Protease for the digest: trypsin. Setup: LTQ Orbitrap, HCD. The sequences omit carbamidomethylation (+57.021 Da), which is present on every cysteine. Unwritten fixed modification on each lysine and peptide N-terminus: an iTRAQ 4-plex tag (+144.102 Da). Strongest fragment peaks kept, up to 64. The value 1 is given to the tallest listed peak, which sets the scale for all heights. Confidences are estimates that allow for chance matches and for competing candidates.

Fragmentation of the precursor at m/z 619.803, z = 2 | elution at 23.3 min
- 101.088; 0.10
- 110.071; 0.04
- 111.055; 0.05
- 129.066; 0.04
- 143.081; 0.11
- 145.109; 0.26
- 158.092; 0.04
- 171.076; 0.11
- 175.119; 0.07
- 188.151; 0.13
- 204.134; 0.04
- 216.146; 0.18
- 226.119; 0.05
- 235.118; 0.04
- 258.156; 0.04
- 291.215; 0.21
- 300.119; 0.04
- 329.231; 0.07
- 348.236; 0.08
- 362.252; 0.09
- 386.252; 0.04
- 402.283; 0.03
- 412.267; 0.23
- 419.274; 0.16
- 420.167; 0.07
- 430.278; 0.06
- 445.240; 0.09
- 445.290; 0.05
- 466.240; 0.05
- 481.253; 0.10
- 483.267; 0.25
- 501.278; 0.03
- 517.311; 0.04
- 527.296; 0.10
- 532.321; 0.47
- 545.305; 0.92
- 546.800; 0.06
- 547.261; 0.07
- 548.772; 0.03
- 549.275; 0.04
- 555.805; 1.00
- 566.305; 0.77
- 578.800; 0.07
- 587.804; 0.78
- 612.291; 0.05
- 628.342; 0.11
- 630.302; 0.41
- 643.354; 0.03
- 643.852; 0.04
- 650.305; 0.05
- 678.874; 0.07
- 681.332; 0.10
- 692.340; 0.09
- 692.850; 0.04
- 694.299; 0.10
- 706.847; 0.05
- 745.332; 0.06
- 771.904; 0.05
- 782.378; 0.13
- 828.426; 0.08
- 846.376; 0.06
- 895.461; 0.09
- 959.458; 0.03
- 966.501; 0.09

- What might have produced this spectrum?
  - ALTDM(ox)PQM(ox)R, confident, 99%

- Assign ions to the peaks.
  545.305 b(4); 587.804 parent-CH4SO²⁺; 630.302 y(5)-CH4SO; 145.109 intact tag; 483.267 y(4)-CH4SO; 412.267 b(3)-H2O; 216.146 b(1); 188.151 a(1); 628.342 b(5)-CH4SO; 694.299 y(5); 527.296 b(4)-H2O; 692.340 b(5); 329.231 b(2); 175.119 y(1); 547.261 y(4); 846.376 y(7)-CH4SO; 430.278 b(3); 745.332 y(6)-CH4SO; 517.311 a(4); 158.092 y(1)-NH3; 258.156 y(2)-CH4SO; 959.458 y(8)-CH4SO; 402.283 a(3)